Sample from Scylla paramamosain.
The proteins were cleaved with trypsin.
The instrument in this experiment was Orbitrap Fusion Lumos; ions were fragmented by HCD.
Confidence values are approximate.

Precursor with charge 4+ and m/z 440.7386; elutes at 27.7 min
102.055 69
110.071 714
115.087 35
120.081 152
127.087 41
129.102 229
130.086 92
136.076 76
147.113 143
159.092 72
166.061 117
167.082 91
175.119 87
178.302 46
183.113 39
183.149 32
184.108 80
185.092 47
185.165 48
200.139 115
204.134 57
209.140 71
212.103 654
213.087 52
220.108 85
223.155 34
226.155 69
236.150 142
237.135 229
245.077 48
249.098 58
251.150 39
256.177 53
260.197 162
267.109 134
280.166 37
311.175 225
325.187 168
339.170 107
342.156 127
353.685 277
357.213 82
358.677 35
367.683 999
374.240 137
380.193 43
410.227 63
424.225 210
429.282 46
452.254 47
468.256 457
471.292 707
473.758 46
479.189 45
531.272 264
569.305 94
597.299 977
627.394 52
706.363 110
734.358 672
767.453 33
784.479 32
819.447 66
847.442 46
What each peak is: 147.113: y1 | 260.197: y2 | 374.240: y3 | 471.292: y4 | 236.150: y4++ | 256.177: b2 | 468.256: b4 | 597.299: b5 | 734.358: b6 | 367.683: b6++ | 847.442: b7 | 424.225: b7++ | 473.758: b8++ | 531.272: b9++ | 129.102: y1-H2O | 130.086: y1-NH3 | 357.213: y3-NH3 | 120.081: b2-NH3++ | 358.677: b6-H2O++ | 569.305: a5 | 706.363: a6 | 819.447: a7 | 184.108: PN-CO internal | 185.092: PD-CO internal | 212.103: PN internal | 213.087: PD internal | 223.155: HI-CO internal | 245.077: DE internal | 249.098: EH-H2O internal | 251.150: HI internal | 267.109: EH internal | 325.187: PNI internal | 380.193: EHI internal | 479.189: PDEH internal | 102.055: imm(E) | 110.071: imm(H)
Best candidate: RVPDEHIVDEVPNIK
How sure: 99%
Competing matches: none found
Modifications: none
Chemical formula: C77H126N22O25
Theoretical neutral mass: 1758.9264 Da
Mass error: -0.7 ppm
Measured neutral mass: 1758.925 Da
Residues whose order the peaks leave open: R1-V2, P3-D4, E10-V11